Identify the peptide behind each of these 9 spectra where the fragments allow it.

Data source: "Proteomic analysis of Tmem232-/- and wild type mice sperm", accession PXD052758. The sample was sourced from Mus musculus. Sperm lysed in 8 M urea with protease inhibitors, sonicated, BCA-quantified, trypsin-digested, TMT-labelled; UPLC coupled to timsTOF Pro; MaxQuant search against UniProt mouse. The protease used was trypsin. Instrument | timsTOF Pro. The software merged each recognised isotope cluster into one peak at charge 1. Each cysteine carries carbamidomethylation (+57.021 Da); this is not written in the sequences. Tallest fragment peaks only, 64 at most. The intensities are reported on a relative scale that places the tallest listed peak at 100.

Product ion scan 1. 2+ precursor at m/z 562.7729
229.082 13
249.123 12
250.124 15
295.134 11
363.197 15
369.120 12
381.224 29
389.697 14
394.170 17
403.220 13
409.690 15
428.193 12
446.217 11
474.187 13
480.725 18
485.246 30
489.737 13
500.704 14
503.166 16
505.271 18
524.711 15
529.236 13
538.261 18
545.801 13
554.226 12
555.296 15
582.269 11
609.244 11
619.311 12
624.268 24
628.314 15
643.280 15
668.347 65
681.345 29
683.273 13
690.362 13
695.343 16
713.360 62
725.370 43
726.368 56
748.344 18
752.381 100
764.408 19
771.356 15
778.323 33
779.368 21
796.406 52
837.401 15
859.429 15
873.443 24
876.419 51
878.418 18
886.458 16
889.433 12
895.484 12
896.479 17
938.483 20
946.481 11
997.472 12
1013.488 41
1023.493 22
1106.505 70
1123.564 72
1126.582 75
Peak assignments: y4 485.246, y6 +ID 713.360, y7 +Y 876.419, y8 +F 1023.493, b2 +TF 249.123, y6-H2O 695.343
Likeliest peptide: TFYIDHNSK [moderate]

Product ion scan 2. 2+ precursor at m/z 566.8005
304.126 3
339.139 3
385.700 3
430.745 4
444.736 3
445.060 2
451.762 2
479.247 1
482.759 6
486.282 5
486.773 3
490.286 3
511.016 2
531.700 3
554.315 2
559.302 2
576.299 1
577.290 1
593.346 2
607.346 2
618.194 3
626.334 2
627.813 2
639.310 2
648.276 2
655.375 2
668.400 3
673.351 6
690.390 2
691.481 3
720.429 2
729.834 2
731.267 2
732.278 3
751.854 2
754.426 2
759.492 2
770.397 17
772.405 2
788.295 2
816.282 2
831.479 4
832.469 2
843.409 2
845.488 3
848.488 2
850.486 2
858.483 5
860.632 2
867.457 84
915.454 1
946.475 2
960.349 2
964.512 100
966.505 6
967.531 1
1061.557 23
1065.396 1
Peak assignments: no ion series assigned
Likeliest peptide: no reliable match

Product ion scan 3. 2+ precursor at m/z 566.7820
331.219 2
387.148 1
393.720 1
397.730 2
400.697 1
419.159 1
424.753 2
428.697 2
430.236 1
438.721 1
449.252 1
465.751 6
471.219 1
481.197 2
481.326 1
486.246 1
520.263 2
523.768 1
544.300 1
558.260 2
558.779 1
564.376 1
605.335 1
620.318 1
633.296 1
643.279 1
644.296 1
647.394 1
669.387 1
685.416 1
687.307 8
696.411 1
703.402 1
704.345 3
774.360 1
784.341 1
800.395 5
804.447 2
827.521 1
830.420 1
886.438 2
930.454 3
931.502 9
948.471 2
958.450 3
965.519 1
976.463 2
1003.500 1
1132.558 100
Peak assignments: no ion series assigned
Likeliest peptide: no confident match

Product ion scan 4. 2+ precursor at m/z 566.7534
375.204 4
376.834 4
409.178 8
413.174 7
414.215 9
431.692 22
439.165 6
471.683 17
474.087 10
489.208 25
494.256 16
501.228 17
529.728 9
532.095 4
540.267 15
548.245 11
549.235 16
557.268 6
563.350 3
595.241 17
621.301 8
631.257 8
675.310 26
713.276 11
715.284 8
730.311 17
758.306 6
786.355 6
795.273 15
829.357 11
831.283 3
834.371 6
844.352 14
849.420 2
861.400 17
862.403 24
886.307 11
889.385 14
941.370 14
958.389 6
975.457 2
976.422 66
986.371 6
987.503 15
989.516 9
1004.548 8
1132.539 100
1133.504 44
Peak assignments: y3 +NNK 375.204, y5 +HY 675.310, y7 +GE 861.400, y8 +D 976.422, b6 595.241, b7 +Y 758.306, y6-H2O 786.355, y7-NH3 844.352, y8-H2O 958.389, y9-NH3^2 529.728
Likeliest peptide: GVDGEHYNNK [moderate]

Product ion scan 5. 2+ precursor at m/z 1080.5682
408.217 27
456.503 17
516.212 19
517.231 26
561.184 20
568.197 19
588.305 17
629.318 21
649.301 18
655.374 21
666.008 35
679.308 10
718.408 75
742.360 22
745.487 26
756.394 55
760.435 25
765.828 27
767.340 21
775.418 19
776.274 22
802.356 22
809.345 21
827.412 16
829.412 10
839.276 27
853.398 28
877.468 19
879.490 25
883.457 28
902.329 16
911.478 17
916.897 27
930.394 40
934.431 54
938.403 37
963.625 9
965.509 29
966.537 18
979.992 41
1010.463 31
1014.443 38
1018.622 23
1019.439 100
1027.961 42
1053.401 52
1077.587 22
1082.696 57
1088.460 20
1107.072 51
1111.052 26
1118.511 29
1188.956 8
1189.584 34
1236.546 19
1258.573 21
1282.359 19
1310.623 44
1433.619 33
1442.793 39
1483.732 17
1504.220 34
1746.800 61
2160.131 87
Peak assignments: no ion series assigned
Likeliest peptide: unidentified

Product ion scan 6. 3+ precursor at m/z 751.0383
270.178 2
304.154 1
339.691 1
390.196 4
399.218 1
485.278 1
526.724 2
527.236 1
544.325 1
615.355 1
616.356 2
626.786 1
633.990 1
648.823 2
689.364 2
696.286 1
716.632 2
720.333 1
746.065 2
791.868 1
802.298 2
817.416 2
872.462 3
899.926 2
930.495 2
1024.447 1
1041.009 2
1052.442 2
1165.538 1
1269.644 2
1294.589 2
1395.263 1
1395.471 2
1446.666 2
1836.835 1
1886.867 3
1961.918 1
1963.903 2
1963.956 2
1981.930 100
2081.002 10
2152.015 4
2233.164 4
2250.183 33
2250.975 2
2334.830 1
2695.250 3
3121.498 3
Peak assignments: no ion series assigned
Likeliest peptide: not identified

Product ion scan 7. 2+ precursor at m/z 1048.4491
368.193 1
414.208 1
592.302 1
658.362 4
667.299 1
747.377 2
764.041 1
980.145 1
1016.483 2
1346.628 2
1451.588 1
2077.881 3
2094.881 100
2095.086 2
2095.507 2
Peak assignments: no ion series assigned
Likeliest peptide: unidentified

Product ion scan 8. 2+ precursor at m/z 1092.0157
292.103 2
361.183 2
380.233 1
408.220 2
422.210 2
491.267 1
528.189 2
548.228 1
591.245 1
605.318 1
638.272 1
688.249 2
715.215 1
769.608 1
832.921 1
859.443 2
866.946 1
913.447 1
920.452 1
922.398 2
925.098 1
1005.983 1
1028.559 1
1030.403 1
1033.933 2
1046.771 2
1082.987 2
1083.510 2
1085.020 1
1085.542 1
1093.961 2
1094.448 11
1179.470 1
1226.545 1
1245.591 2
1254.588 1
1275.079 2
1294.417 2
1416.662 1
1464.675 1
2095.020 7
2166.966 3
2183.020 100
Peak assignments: no ion series assigned
Likeliest peptide: no peptide assigned

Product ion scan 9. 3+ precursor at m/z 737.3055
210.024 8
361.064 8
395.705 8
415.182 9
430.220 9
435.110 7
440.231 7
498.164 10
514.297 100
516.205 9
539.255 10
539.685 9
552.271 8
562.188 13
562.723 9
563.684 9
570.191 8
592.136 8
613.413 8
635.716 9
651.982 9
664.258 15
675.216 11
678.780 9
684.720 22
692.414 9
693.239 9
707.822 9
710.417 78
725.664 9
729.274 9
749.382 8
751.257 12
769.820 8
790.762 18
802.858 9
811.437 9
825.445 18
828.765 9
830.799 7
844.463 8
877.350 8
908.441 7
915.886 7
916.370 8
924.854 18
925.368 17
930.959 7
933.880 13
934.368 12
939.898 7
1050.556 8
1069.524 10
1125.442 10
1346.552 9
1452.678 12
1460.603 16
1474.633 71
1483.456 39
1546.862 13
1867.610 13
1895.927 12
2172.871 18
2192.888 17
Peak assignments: no ion series assigned
Likeliest peptide: no reliable match